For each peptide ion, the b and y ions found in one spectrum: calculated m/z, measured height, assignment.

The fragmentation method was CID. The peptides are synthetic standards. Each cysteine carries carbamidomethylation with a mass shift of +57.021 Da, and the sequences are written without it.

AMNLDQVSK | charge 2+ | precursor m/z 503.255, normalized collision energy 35
• 147.113 (2.0) y_1
• 203.085 (18.0) b_2
• 234.145 (13.0) y_2
• 317.128 (14.0) b_3
• 333.213 (5.0) y_3
• 402.217 (22.0) y_7 2+
• 430.212 (16.0) b_4
• 461.272 (7.0) y_4
• 467.737 (10.0) y_8 2+
• 545.239 (5.0) b_5
• 576.299 (42.0) y_5
• 673.297 (3.0) b_6
• 689.383 (23.0) y_6
• 772.366 (11.0) b_7
• 803.426 (100.0) y_7
• 859.398 (8.0) b_8

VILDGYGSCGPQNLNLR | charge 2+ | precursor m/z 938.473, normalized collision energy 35
• 288.203 (5.0) y_2
• 402.246 (24.0) y_3
• 441.271 (6.0) b_4
• 498.292 (4.0) b_5
• 515.330 (20.0) y_4
• 608.299 (3.0) y_11 2+
• 629.373 (25.0) y_5
• 661.356 (16.0) b_6
• 689.830 (5.0) y_12 2+
• 718.377 (25.0) b_7
• 757.432 (3.0) y_6
• 775.854 (22.0) y_14 2+
• 805.409 (9.0) b_8
• 832.396 (82.0) y_15 2+
• 854.484 (34.0) y_7
• 888.939 (4.0) y_16 2+
• 911.506 (86.0) y_8
• 965.440 (16.0) b_9
• 1022.461 (12.0) b_10
• 1071.536 (51.0) y_9
• 1158.568 (35.0) y_10
• 1215.590 (100.0) y_11
• 1247.573 (13.0) b_12
• 1361.615 (14.0) b_13
• 1378.653 (16.0) y_12
• 1435.675 (26.0) y_13
• 1474.699 (26.0) b_14
• 1550.702 (13.0) y_14
• 1588.742 (8.0) b_15
• 1663.786 (5.0) y_15
• 1701.827 (14.0) b_16

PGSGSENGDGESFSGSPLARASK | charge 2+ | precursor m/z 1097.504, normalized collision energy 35
• 386.167 (2.0) b_5
• 461.283 (4.0) y_4
• 515.210 (7.0) b_6
• 532.320 (7.0) y_5
• 629.253 (6.0) b_7
• 668.846 (4.0) y_13 2+
• 686.274 (3.0) b_8
• 697.357 (3.0) y_14 2+
• 742.457 (26.0) y_7
• 754.871 (1.0) y_15 2+
• 783.381 (10.0) y_16 2+
• 801.301 (79.0) b_9
• 829.489 (6.0) y_8
• 840.403 (4.0) y_17 2+
• 858.322 (1.0) b_10
• 886.510 (17.0) y_9
• 904.924 (3.0) y_18 2+
• 945.417 (10.0) b_20 2+
• 948.440 (6.0) y_19 2+
• 973.543 (23.0) y_10
• 976.951 (11.0) y_20 2+
• 980.935 (11.0) b_21 2+
• 987.365 (11.0) b_11
• 1020.467 (17.0) y_21 2+
• 1024.451 (23.0) b_22 2+
• 1048.978 (18.0) y_22 2+
• 1074.397 (6.0) b_12
• 1120.611 (9.0) y_11
• 1207.643 (33.0) y_12
• 1221.465 (3.0) b_13
• 1308.497 (2.0) b_14
• 1336.686 (4.0) y_13
• 1393.707 (100.0) y_14
• 1452.551 (4.0) b_16
• 1508.734 (5.0) y_15
• 1565.755 (9.0) y_16
• 1662.688 (7.0) b_18
• 1679.798 (12.0) y_17
• 1733.725 (2.0) b_19
• 1808.841 (2.0) y_18
• 1889.826 (3.0) b_20

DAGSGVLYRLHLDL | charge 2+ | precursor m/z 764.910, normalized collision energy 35
• 244.093 (1.0) b_3
• 360.213 (2.0) y_3
• 388.146 (2.0) b_5
• 460.235 (4.0) b_9 2+
• 465.264 (1.0) y_7 2+
• 487.215 (6.0) b_6
• 497.272 (12.0) y_4
• 516.777 (3.0) b_10 2+
• 521.806 (3.0) y_8 2+
• 571.340 (37.0) y_9 2+
• 585.307 (55.0) b_11 2+
• 599.851 (7.0) y_10 2+
• 600.299 (14.0) b_7
• 610.356 (9.0) y_5
• 641.849 (43.0) b_12 2+
• 643.367 (11.0) y_11 2+
• 671.878 (25.0) y_12 2+
• 699.362 (100.0) b_13 2+
• 707.396 (51.0) y_13 2+
• 919.463 (13.0) b_9
• 929.520 (23.0) y_7
• 1032.547 (24.0) b_10
• 1042.604 (25.0) y_8
• 1141.673 (6.0) y_9
• 1169.606 (15.0) b_11
• 1198.694 (6.0) y_10
• 1285.726 (2.0) y_11
• 1342.748 (2.0) y_12

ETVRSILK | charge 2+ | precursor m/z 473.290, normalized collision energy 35
• 147.113 (20.0) y_1
• 231.098 (1.0) b_2
• 260.197 (20.0) y_2
• 287.153 (6.0) b_5 2+
• 330.166 (7.0) b_3
• 343.695 (3.0) b_6 2+
• 358.245 (6.0) y_6 2+
• 373.281 (2.0) y_3
• 400.237 (3.0) b_7 2+
• 408.769 (44.0) y_7 2+
• 460.313 (7.0) y_4
• 486.267 (4.0) b_4
• 573.299 (3.0) b_5
• 616.414 (7.0) y_5
• 686.383 (44.0) b_6
• 715.482 (10.0) y_6
• 799.467 (100.0) b_7
• 816.530 (2.0) y_7

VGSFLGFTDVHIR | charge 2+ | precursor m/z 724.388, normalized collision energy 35
• 288.203 (4.0) y_2
• 391.198 (2.0) b_4
• 425.262 (16.0) y_3
• 444.240 (2.0) y_7 2+
• 472.751 (3.0) y_8 2+
• 504.282 (10.0) b_5
• 524.330 (18.0) y_4
• 529.293 (6.0) y_9 2+
• 561.303 (3.0) b_6
• 602.827 (11.0) y_10 2+
• 637.332 (5.0) b_12 2+
• 639.357 (16.0) y_5
• 646.343 (17.0) y_11 2+
• 674.854 (10.0) y_12 2+
• 708.372 (7.0) b_7
• 740.405 (33.0) y_6
• 809.419 (2.0) b_8
• 887.473 (25.0) y_7
• 924.446 (8.0) b_9
• 944.495 (100.0) y_8
• 1023.515 (4.0) b_10
• 1057.579 (22.0) y_9
• 1160.573 (7.0) b_11
• 1204.647 (2.0) y_10
• 1273.658 (8.0) b_12

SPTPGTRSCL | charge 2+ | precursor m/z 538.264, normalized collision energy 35
• 185.092 (5.1) b_2
• 286.140 (10.2) b_3
• 292.133 (1.0) y_2
• 347.171 (2.0) y_6 2+
• 379.165 (1.0) y_3
• 395.697 (44.9) y_7 2+
• 440.214 (1.0) b_5
• 446.221 (68.4) y_8 2+
• 472.716 (20.4) b_9 2+
• 494.748 (10.2) y_9 2+
• 636.313 (5.1) y_5
• 693.335 (10.2) y_6
• 697.363 (2.0) b_7
• 790.388 (100.0) y_7
• 891.435 (12.2) y_8

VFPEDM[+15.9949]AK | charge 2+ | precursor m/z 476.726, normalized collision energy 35
• 247.144 (33.0) b_2
• 353.657 (98.0) y_6 2+
• 365.185 (2.0) y_3
• 427.192 (3.0) y_7 2+
• 706.308 (100.0) y_6

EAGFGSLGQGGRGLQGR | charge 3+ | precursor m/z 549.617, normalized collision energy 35
• 360.199 (4.0) y_3
• 372.217 (2.0) y_7 2+
• 400.728 (11.0) y_8 2+
• 464.757 (5.0) y_9 2+
• 493.268 (40.0) y_10 2+
• 530.305 (4.0) y_5
• 593.326 (12.0) y_12 2+
• 621.837 (100.0) y_13 2+
• 644.326 (2.0) b_14 2+
• 695.371 (3.0) y_14 2+
• 719.336 (5.0) b_8
• 723.882 (15.0) y_15 2+

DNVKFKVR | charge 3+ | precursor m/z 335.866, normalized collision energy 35
• 175.119 (7.0) y_1
• 201.645 (9.0) y_3 2+
• 229.124 (2.0) b_4 2+
• 230.077 (18.0) b_2
• 274.187 (26.0) y_2
• 275.179 (39.0) y_4 2+
• 302.658 (2.0) b_5 2+
• 339.227 (9.0) y_5 2+
• 388.761 (100.0) y_6 2+
• 402.282 (12.0) y_3
• 416.240 (2.0) b_7 2+
• 445.782 (22.0) y_7 2+
• 457.241 (2.0) b_4
• 549.351 (17.0) y_4

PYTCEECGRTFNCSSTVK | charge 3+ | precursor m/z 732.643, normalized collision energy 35
• 261.123 (3.0) b_2
• 362.171 (3.0) b_3
• 471.721 (1.0) y_8 2+
• 522.202 (1.0) b_4
• 577.224 (1.0) b_9 2+
• 627.748 (3.0) b_10 2+
• 628.806 (3.0) y_11 2+
• 651.244 (2.0) b_5
• 681.324 (2.0) y_6
• 701.282 (6.0) b_11 2+
• 708.822 (9.0) y_12 2+
• 758.303 (1.0) b_12 2+
• 773.343 (10.0) y_13 2+
• 780.287 (1.0) b_6
• 795.367 (3.0) y_7
• 837.864 (8.0) y_14 2+
• 838.319 (5.0) b_13 2+
• 917.879 (21.0) y_15 2+
• 968.403 (100.0) y_16 2+
• 975.874 (1.0) b_16 2+
• 1025.409 (1.0) b_17 2+
• 1043.483 (2.0) y_9
• 1049.935 (22.0) y_17 2+

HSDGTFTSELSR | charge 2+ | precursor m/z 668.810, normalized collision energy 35
• 225.098 (31.2) b_2
• 340.125 (12.5) b_3
• 375.235 (12.5) y_3
• 498.194 (6.2) b_5
• 591.310 (18.8) y_5
• 645.263 (31.2) b_6
• 692.357 (25.0) y_6
• 839.426 (37.5) y_7
• 940.473 (12.5) y_8
• 962.385 (12.5) b_9
• 997.495 (68.8) y_9
• 1112.522 (100.0) y_10
• 1199.554 (68.8) y_11

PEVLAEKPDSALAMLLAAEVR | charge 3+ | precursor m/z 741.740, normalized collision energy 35
• 227.103 (1.0) b_2
• 274.187 (19.0) y_2
• 326.171 (7.0) b_3
• 329.698 (1.0) y_6 2+
• 384.219 (2.0) b_7 2+
• 386.240 (2.0) y_7 2+
• 403.230 (37.0) y_3
• 432.745 (1.0) b_8 2+
• 439.255 (10.0) b_4
• 451.760 (2.0) y_8 2+
• 474.267 (89.0) y_4
• 487.279 (2.0) y_9 2+
• 490.258 (2.0) b_9 2+
• 510.292 (8.0) b_5
• 533.774 (2.0) b_10 2+
• 545.304 (97.0) y_5
• 569.293 (8.0) b_11 2+
• 622.855 (2.0) y_12 2+
• 625.835 (8.0) b_12 2+
• 639.335 (45.0) b_6
• 658.388 (70.0) y_6
• 661.354 (23.0) b_13 2+
• 680.369 (2.0) y_13 2+
• 726.874 (39.0) b_14 2+
• 728.895 (5.0) y_14 2+
• 767.430 (19.0) b_7
• 771.472 (30.0) y_7
• 783.416 (71.0) b_15 2+
• 792.943 (3.0) y_15 2+
• 839.958 (81.0) b_16 2+
• 857.464 (3.0) y_16 2+
• 864.483 (2.0) b_8
• 875.476 (100.0) b_17 2+
• 892.982 (5.0) y_17 2+
• 902.513 (23.0) y_8
• 910.995 (54.0) b_18 2+
• 949.524 (6.0) y_18 2+
• 973.550 (13.0) y_9
• 975.516 (52.0) b_19 2+
• 979.509 (2.0) b_9
• 999.059 (11.0) y_19 2+
• 1025.050 (33.0) b_20 2+
• 1066.542 (2.0) b_10
• 1086.634 (2.0) y_10
• 1137.579 (4.0) b_11
• 1250.663 (3.0) b_12
• 1321.700 (2.0) b_13
• 1452.740 (1.0) b_14